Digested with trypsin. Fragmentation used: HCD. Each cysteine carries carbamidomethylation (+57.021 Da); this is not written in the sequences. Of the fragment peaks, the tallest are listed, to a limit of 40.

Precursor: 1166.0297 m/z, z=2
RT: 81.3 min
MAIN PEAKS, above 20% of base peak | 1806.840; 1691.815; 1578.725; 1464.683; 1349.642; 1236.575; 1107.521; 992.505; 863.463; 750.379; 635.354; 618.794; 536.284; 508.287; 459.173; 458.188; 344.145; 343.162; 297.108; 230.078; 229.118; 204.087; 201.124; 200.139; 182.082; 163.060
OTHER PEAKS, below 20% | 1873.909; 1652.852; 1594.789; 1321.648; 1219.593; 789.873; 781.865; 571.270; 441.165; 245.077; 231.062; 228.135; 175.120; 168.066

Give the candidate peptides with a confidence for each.
VDLAHVDLEDELDNIDLDDY - 0.99

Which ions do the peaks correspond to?
y1 = 182.082 | y2 = 297.108 | b5 = 536.284 | b6 = 635.354 | b7 = 750.379 | b8 = 863.463 | b9 = 992.505 | b10 = 1107.521 | b11 = 1236.575 | b11^2 = 618.794 | b13 = 1464.683 | b14 = 1578.725 | b14^2 = 789.873 | b15 = 1691.815 | b16 = 1806.840 | a5 = 508.287 | NI-CO internal = 200.139 | DL-CO internal = 201.124 | NI internal = 228.135 | DL internal = 229.118 | DN internal = 230.078 | DD internal = 231.062 | ED internal = 245.077 | LDN internal = 343.162 | DLD internal = 344.145 | DNID internal = 458.188 | DLDD internal = 459.173

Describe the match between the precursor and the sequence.
Calc. m/z 1166.0292, error +0.5 ppm.